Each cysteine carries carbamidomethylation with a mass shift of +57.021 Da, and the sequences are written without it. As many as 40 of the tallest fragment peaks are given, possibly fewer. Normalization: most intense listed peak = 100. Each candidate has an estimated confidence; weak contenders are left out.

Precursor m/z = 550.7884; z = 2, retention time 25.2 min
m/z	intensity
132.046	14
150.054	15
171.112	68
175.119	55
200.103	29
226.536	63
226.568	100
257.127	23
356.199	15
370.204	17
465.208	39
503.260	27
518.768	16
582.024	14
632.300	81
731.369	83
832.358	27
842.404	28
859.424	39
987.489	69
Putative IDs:
1) LGAQVENVDR (confident)
Formula: C45H77N15O17
Explained intensity: 63%
Precursor neutral mass: 1099.562 Da
Ions assigned: 171.11 = b2, 175.12 = y1, 200.10 = internal AQ, 257.13 = internal GAQ, 370.20 = b4, 503.26 = y4, 632.30 = y5, 731.37 = y6, 842.40 = y7-NH3, 859.42 = y7, 987.49 = y9

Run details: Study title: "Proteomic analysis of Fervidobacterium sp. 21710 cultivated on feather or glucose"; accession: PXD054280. Experimental condition: organism: Fervidobacterium sp; strain: DSM 21710; genome: CP126500. Digestion: trypsin. Measured on Orbitrap Exploris 480.